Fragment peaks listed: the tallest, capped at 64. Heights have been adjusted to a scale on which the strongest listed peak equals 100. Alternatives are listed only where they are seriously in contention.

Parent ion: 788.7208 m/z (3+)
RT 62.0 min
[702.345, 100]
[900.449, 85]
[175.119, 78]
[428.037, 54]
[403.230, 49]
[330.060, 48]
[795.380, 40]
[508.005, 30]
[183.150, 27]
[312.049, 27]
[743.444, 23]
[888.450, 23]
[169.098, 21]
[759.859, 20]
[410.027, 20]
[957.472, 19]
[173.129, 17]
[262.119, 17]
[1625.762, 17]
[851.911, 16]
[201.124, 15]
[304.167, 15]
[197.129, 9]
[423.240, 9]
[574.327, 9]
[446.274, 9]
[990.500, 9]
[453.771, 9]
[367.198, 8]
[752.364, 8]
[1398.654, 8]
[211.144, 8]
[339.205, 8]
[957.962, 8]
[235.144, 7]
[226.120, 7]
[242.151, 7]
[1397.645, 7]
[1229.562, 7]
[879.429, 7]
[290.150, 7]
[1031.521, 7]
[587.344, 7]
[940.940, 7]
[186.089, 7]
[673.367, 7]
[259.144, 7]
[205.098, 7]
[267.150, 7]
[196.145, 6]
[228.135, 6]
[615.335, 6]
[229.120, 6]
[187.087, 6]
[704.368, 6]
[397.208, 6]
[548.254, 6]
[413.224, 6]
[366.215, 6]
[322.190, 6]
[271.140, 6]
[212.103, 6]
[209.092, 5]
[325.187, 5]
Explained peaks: 175.119: y1, 183.150: int. PI-CO, 201.124: int. LD-CO, 205.098: int. GF, 211.144: int. PI, 212.103: int. NP, 229.120: int. LD, 262.119: int. FN, 290.150: y2, 304.167: b3, 325.187: int. NPI, 397.208: int. PIAN(deam), 403.230: y3, 548.254: b5-NH3, 702.345: y12++, 759.859: y13++, 795.380: y14++, 851.911: y15++, 900.449: y16++, 957.472: y17++
What it could be:
- VGFFNPIAN(deam)GAEEETRLDLDR: confident
PTMs: deamidation on N9; Calculated mass: 2363.1394 Da; Precursor mass error: +0.5 ppm; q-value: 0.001; Protein: Small ribosomal subunit protein bS16 (rpsP, A6TCL7); Protein positions: 36-56; Observed mass: 2363.141 Da

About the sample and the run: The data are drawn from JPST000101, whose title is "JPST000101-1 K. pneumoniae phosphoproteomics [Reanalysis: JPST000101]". Sample species: Klebsiella pneumoniae. Phosphoproteomics of bacteria using a phosphopeptide enrichment protocol designed to identify over 1000 phosphopeptides from a single bacterial sample, used to define serine/threonine phosphorylation motifs. Recorded for this sample: extract: phosphopeptide enrichment. The proteins underwent trypsin digestion. Instrument used: TripleTOF 5600.